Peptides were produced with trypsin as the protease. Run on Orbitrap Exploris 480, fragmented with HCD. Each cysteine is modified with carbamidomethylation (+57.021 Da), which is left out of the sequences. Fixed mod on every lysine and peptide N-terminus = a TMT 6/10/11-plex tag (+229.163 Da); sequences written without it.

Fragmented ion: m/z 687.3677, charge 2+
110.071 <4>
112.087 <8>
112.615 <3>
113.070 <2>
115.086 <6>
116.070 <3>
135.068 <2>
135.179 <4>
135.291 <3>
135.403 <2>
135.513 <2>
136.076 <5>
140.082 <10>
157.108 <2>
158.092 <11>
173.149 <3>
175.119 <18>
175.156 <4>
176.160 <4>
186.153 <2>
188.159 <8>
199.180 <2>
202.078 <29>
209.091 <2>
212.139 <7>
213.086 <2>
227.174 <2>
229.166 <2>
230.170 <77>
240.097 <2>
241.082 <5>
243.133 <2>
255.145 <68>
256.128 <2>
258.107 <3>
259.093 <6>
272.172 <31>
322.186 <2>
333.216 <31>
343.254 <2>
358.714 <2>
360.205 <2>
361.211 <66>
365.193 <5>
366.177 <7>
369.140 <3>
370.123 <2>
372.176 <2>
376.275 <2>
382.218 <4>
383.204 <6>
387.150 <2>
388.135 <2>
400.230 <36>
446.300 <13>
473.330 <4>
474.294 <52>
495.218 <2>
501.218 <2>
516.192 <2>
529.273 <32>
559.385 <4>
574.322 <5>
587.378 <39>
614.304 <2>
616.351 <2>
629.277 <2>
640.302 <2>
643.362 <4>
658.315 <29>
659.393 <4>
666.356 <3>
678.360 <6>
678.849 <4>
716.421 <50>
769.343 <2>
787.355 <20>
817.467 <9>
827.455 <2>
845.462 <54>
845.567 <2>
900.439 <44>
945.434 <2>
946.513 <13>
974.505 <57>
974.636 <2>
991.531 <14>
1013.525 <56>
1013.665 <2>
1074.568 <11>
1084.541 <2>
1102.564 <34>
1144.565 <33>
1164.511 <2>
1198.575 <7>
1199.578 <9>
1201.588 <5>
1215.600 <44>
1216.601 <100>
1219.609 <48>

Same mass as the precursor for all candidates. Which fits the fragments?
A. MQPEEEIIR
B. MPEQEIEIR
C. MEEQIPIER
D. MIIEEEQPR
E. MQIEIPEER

D, peptide MIIEEEQPR. Matched b and y ions: 3 for A, 3 for B, 3 for C, 15 for D and 3 for E.

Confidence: confident, 99%
Annotated peaks:
175.119,y1+
272.172,y2+
400.230,y3+
529.273,y4+
658.315,y5+
787.355,y6+
900.439,y7+
1013.525,y8+
361.211,b1+
474.294,b2+
587.378,b3+
716.421,b4+
845.462,b5+
974.505,b6+
1102.564,b7+
157.108,y1-H2O+
158.092,y1-NH3+
255.145,y2-NH3+
382.218,y3-H2O+
383.204,y3-NH3+
640.302,y5-H2O+
769.343,y6-H2O+
827.455,b5-H2O+
333.216,a1+
446.300,a2+
559.385,a3+
817.467,a5+
946.513,a6+
1074.568,a7+
678.360,prec-H2O++
678.849,prec-NH3++
199.180,internal-II-CO
227.174,internal-II
240.097,internal-EQ-H2O
241.082,internal-EE-H2O
243.133,internal-IE
258.107,internal-EQ
259.093,internal-EE
369.140,internal-EEQ-H2O
370.123,internal-EEE-H2O
372.176,internal-IEE
387.150,internal-EEQ
388.135,internal-EEE
501.218,internal-IEEE
516.192,internal-EEEQ
112.087,imm. R-NH3
230.170,tag ion